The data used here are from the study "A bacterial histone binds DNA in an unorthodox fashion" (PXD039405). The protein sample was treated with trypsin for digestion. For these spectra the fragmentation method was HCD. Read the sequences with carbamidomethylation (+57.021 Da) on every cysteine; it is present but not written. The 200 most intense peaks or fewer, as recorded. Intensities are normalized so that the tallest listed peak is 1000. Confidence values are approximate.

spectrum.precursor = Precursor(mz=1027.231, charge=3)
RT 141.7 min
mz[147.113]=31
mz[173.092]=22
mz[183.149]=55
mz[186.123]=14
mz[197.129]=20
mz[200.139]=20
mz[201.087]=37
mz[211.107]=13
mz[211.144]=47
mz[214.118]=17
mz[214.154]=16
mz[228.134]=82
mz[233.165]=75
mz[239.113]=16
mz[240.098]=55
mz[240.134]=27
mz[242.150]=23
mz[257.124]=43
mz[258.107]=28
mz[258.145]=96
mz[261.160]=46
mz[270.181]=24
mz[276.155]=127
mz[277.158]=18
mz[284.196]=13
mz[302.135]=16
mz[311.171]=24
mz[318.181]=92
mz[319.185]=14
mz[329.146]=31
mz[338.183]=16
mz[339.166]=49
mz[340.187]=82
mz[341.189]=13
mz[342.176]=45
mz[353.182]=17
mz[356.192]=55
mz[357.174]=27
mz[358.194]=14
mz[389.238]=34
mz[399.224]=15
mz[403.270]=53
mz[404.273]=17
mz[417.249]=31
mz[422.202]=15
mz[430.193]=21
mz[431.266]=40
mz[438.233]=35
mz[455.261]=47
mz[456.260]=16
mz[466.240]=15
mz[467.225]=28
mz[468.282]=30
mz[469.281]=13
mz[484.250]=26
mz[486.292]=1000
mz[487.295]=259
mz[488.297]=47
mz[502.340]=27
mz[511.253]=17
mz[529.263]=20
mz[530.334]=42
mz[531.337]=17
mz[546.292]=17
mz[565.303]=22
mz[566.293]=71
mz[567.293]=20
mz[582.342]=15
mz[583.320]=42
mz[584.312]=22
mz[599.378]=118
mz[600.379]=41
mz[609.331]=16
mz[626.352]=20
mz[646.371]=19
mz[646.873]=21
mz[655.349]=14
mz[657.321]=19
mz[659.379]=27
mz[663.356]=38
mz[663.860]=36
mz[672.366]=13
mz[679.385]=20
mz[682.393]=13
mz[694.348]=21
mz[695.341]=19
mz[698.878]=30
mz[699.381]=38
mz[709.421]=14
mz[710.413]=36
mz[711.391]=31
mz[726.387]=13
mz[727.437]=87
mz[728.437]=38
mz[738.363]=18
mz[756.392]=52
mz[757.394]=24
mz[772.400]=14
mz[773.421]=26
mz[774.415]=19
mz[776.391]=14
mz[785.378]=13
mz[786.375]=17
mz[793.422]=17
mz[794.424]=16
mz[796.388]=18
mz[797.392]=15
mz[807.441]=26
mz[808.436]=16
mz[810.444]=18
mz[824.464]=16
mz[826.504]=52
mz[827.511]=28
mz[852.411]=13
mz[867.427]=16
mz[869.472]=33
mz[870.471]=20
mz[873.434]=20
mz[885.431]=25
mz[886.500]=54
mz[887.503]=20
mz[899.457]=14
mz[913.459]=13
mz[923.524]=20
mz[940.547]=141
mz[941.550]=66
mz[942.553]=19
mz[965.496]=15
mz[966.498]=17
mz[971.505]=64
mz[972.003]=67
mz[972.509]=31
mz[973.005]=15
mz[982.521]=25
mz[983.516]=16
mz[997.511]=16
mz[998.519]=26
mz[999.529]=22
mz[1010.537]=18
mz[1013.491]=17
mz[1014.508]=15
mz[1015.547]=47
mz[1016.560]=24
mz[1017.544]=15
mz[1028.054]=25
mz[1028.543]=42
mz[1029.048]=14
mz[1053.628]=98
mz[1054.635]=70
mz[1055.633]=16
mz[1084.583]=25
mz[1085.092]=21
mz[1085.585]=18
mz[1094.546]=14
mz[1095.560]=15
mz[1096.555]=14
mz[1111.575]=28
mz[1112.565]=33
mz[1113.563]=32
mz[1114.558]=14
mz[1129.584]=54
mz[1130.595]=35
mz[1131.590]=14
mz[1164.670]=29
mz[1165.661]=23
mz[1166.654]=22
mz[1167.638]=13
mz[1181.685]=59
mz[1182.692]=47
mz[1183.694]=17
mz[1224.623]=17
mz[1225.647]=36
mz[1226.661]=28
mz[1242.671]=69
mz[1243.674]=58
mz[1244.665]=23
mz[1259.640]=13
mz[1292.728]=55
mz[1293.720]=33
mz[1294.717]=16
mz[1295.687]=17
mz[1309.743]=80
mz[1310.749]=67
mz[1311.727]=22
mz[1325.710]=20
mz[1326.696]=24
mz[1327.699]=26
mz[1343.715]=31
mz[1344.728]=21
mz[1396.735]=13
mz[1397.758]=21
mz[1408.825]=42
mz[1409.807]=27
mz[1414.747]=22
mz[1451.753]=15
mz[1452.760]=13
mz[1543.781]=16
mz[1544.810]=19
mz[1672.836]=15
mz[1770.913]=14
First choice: FIGLVENLENLTAEQVQQLNVQIPIEK
Confidence: almost certain, 99%
Molecular formula: C138H227N35O44; Matched intensity: 72%; Backbone bonds with an ion: 25 of 26; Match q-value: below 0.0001; Protein: 2-methylcitrate dehydratase (B9G79_06770, A0A1Z3N741); Residues: 464-490; Taxon: Bdellovibrio bacteriovorus; Precursor neutral mass: 3078.671 Da; Order taken from the database: F1-I2
What each peak is:
  147.113 y1
  173.092 int. TA
  183.149 int. IP-CO
  186.123 int. NV-CO
  200.139 int. NL-CO
  201.087 int. AE
  211.144 int. IP
  214.118 int. NV
  214.154 int. QL-CO
  228.134 int. NL
  233.165 a2
  240.098 int. EQ-H2O
  242.150 int. QL
  257.124 int. QQ
  258.107 int. EQ
  258.145 y2-H2O
  261.160 b2
  270.181 int. GLV
  276.155 y2
  277.158 y2 isotope
  284.196 int. IGL
  302.135 int. TAE
  318.181 b3
  319.185 b3 isotope
  329.146 int. AEQ
  339.166 int. ENL-H2O
  340.187 int. PIE
  341.189 int. PIE isotope
  342.176 int. NVQ
  356.192 int. QVQ
  357.174 int. ENL
  389.238 y3
  399.224 int. GLVE
  403.270 a4
  404.273 a4 isotope
  430.193 int. TAEQ
  431.266 b4
  455.261 int. QLNV
  456.260 int. QLNV isotope
  468.282 y4-H2O
  469.281 int. VQQL
  484.250 int. QVQQ
  486.292 y4
  487.295 y4 isotope
  488.297 y4 2nd isotope
  502.340 a5
  530.334 b5
  531.337 b5 isotope
  582.342 y5-NH3
  599.378 y5
  600.379 y5 isotope
  646.371 y11-H2O^2
  646.873 y11-NH3^2
  659.379 b6
  709.421 y6-H2O
  710.413 y6-NH3
  727.437 y6
  728.437 y6 isotope
  756.392 b7-NH3
  757.394 b7-NH3 isotope
  773.421 b7
  824.464 y14-H2O^2
  826.504 y7
  827.511 y7 isotope
  869.472 b8-NH3
  870.471 b8-NH3 isotope
  886.500 b8
  887.503 b8 isotope
  923.524 y8-NH3
  940.547 y8
  941.550 y8 isotope
  942.553 y8 2nd isotope
  998.519 b9-NH3
  999.529 b9-NH3 isotope
  1015.547 b9
  1053.628 y9
  1054.635 y9 isotope
  1055.633 y9 2nd isotope
  1111.575 b10-H2O
  1112.565 b10-NH3
  1113.563 b10-NH3 isotope
  1114.558 b10-NH3 2nd isotope
  1129.584 b10
  1130.595 b10 isotope
  1131.590 b10 2nd isotope
  1164.670 y10-NH3
  1181.685 y10
  1182.692 y10 isotope
  1183.694 y10 2nd isotope
  1225.647 b11-NH3
  1226.661 b11-NH3 isotope
  1242.671 b11
  1243.674 b11 isotope
  1292.728 y11-NH3
  1309.743 y11
  1310.749 y11 isotope
  1325.710 b12-H2O
  1326.696 b12-NH3
  1327.699 b12-NH3 isotope
  1343.715 b12
  1344.728 b12 isotope
  1396.735 b13-H2O
  1408.825 y12
  1414.747 b13
  1543.781 b14
  1770.913 b16